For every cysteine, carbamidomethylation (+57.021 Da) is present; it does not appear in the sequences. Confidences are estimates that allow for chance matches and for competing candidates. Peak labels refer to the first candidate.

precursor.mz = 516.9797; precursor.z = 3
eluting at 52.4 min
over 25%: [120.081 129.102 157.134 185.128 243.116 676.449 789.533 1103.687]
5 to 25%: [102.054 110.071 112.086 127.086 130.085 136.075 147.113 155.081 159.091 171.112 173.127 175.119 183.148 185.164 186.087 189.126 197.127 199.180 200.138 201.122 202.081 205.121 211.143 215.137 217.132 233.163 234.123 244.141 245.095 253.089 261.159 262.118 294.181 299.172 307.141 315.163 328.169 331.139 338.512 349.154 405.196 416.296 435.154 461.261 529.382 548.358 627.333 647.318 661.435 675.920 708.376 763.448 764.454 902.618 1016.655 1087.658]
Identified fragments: 147.113 (y1 +K), 416.296 (y3 +RI), 529.382 (y4 +L), 676.449 (y5 +F), 789.533 (y6 +I), 902.618 (y7 +L), 1016.655 (y8 +N), 1103.687 (y9 +S), 185.128 (b2 +IA), 299.172 (b3 +N), 647.318 (b6 +FSN), 129.102 (y1-H2O), 130.085 (y1-NH3), 200.138 (y3-NH3++), 157.134 (a2), 186.087 (internal AN), 202.081 (internal SN), 233.163 (internal IF-CO), 234.123 (internal NF-CO), 261.159 (internal IF), 262.118 (internal NF), 315.163 (internal SNL), 112.086 (immonium R-NH3), 120.081 (immonium F)
Likeliest peptide: IANFSNLIFLRIK (almost certain, 99%)
Modified residues: none | Elemental formula: C74H121N19O17 | Explained intensity: 59%

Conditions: Sample conditions: run type: standard. For these spectra the fragmentation method was HCD. The sample consists of synthetic peptides.